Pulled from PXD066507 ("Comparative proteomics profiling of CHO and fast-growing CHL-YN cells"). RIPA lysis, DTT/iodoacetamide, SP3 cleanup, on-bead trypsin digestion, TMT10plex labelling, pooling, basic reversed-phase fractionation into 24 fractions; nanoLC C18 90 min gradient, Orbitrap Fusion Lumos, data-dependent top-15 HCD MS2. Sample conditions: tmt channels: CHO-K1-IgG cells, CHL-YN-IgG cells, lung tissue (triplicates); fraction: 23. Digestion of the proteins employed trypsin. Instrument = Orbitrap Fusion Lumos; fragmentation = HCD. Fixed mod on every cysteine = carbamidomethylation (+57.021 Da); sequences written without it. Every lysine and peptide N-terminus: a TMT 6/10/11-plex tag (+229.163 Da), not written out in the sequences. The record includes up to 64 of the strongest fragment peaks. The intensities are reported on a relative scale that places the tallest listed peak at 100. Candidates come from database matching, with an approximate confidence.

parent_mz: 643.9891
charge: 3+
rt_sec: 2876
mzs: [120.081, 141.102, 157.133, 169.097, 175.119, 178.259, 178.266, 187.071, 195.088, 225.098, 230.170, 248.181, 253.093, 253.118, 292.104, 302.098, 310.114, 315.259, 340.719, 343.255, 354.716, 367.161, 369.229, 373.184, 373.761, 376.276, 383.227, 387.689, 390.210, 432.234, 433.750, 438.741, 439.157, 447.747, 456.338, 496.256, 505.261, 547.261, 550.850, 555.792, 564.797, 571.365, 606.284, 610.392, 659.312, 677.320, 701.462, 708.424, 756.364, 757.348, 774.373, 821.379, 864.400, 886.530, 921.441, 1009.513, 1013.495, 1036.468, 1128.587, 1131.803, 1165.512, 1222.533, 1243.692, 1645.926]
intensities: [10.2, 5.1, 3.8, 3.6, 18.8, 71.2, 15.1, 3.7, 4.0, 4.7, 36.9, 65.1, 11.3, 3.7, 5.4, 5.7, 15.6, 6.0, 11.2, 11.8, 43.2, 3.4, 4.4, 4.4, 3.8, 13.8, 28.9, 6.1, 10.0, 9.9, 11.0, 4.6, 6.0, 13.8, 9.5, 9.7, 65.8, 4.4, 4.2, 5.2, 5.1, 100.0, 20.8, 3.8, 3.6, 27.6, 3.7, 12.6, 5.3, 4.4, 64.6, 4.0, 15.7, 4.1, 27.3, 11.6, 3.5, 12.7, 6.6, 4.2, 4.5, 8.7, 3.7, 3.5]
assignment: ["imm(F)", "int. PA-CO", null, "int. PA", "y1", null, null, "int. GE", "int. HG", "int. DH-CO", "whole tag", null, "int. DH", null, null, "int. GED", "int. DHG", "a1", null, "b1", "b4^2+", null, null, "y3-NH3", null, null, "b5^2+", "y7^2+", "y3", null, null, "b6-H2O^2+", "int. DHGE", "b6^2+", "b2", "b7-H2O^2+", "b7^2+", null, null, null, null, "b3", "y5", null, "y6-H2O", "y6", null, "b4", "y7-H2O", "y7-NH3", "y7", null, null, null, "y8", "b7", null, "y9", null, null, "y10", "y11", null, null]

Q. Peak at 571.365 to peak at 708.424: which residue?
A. Subtraction gives 137.059, which matches the residue mass of histidine (H) (137.059).

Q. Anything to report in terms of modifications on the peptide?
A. No modification to report.

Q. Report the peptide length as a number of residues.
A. Residue count: 15.

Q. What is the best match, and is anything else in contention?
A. {"ILDHGEDFPASETNR": "99%"}

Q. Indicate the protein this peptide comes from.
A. Endoplasmic reticulum resident protein 29 (Erp29, G3H284), residues 209 to 223.